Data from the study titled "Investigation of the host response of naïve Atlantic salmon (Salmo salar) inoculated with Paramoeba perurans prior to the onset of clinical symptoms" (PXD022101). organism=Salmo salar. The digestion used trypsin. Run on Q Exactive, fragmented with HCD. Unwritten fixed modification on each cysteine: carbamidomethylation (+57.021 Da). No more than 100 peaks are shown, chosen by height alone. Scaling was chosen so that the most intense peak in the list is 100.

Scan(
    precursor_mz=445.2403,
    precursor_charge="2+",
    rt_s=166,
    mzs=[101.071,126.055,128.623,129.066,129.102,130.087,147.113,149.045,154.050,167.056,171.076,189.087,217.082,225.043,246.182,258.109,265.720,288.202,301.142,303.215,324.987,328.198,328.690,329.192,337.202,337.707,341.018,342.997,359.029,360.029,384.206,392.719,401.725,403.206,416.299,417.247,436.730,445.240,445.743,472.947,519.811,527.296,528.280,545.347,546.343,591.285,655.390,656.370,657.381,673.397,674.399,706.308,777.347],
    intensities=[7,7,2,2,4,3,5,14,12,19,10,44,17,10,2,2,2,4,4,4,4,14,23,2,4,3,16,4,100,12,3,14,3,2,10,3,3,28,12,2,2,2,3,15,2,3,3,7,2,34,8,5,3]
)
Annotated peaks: 147.113: y1+ +K; 303.215: y2+ +R; 416.299: y3+ +L; 545.347: y4+ +E; 673.397: y5+ +Q; 337.202: y5++; 401.725: y6++ +E; 217.082: b2+ +SE; 129.102: y1-H2O+; 130.087: y1-NH3+; 655.390: y5-H2O+; 656.370: y5-NH3+; 328.198: y5-H2O++; 328.690: y5-NH3++; 392.719: y6-H2O++; 189.087: a2+; 436.730: precursor-NH3++; 445.240: precursor++; 258.109: int(EQ); 527.296: int(QELR); 101.071: Imm-Q; 329.192: y5-NH3++ 13C; 337.707: y5++ 13C; 445.743: precursor++ 13C; 674.399: y5+ 13C
Leading candidate: SEQELRK
Estimated confidence: confident
PTMs: none
Elemental formula: C36H64N12O14
Bonds covered: 6 of 6
Precursor neutral mass: 888.466 Da
Order taken from the database: none